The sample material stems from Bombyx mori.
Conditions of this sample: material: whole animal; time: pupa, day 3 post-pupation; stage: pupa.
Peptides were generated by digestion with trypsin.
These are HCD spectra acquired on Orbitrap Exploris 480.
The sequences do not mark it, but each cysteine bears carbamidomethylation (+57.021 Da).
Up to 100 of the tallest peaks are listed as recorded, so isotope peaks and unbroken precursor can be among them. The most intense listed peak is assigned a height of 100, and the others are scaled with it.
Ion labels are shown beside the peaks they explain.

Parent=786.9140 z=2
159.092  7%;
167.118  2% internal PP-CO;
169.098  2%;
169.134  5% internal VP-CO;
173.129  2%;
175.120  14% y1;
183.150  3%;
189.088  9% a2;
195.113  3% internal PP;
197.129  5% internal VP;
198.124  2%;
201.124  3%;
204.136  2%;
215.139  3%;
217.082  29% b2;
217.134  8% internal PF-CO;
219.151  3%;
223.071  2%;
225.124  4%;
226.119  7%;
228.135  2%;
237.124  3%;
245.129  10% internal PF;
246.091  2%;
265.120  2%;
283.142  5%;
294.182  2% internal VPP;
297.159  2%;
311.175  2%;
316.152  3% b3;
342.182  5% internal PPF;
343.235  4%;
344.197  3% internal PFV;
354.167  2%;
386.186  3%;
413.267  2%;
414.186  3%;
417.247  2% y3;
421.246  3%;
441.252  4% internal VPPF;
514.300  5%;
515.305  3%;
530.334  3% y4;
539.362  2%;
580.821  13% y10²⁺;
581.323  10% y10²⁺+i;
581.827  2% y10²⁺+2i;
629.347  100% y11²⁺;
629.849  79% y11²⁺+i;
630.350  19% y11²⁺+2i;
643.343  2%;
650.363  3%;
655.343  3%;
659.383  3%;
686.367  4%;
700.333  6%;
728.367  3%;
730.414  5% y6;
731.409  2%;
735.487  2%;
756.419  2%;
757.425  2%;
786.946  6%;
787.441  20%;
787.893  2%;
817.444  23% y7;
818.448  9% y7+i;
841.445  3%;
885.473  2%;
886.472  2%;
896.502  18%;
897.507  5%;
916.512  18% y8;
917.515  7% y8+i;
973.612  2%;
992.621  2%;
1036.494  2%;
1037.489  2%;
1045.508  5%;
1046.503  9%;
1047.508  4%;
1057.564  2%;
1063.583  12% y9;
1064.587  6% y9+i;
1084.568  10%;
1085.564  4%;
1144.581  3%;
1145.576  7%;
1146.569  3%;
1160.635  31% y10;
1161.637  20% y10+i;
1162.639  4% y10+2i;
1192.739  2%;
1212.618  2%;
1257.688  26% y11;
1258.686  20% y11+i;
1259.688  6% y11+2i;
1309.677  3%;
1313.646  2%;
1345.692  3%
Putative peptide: SEVPPFVSAEIIER (confidence 90%)
Modifications: none
Chemical formula: C71H113N17O23
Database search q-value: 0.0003
Observed mass: 1571.813 Da